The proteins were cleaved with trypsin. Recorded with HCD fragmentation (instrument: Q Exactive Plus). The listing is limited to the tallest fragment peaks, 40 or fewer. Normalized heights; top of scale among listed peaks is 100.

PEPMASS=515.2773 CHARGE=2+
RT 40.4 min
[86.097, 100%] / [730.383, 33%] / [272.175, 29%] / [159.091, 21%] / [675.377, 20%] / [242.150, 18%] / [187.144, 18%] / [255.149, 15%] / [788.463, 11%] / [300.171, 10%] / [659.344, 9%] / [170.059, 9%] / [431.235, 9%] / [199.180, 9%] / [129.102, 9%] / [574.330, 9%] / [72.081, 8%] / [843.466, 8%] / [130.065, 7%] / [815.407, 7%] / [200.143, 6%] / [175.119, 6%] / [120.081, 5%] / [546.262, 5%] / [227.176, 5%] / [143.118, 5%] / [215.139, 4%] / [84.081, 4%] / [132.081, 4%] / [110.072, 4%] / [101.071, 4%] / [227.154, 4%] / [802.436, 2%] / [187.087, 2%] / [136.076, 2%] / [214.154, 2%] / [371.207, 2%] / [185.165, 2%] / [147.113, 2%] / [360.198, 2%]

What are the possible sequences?
WLAIDANAR
Estimated confidence: 0.99

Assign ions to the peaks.
Imm-L/I (86.097); Imm-W (159.091); y1 (175.119); a2 (272.175); b2 (300.171); y3 (360.198); b3 (371.207); y4 (431.235); y5 (546.262); y6 (659.344); y7 (730.383); y8 (843.466)

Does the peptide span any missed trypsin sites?
There are none.

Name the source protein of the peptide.
Importin subunit beta-1 (KPNB1, Q14974), residues 80 to 88.

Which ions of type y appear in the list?
y1, y3, y4, y5, y6, y7 and y8.